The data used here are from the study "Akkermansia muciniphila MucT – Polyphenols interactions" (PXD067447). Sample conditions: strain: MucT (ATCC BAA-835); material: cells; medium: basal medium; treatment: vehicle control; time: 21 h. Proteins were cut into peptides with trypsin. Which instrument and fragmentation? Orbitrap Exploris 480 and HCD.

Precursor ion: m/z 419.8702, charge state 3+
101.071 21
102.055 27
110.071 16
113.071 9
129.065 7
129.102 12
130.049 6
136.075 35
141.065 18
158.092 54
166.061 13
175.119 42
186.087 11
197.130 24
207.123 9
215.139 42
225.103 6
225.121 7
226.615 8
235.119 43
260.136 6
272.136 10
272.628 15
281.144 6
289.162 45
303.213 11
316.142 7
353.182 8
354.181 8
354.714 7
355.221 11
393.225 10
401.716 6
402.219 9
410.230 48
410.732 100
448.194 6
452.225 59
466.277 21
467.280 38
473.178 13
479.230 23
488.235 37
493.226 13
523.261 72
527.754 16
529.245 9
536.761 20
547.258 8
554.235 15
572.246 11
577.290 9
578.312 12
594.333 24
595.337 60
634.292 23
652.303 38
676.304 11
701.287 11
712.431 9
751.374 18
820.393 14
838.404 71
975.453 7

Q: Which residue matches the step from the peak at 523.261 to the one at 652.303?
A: Here the gap is 129.042, a match for glutamate (E) with its residue mass of 129.043.

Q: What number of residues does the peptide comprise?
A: 11 residues.

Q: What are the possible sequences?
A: NAPHSVEAYNR (prob. 0.99)

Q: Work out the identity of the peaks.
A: {"E immonium": 102.055, "H immonium": 110.071, "Y immonium": 136.075, "a2": 158.092, "y1": 175.119, "b2": 186.087, "int(PH-28)": 207.123, "y3^2": 226.615, "int(PH)": 235.119, "y2-17": 272.136, "y2": 289.162, "y3": 452.225, "y8-18^2": 479.230, "y8^2": 488.235, "y4": 523.261, "y9-18^2": 527.754, "y9^2": 536.761, "y5-18": 634.292, "y5": 652.303, "y6": 751.374, "y7-18": 820.393, "y7": 838.404}

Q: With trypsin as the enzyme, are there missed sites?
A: None present.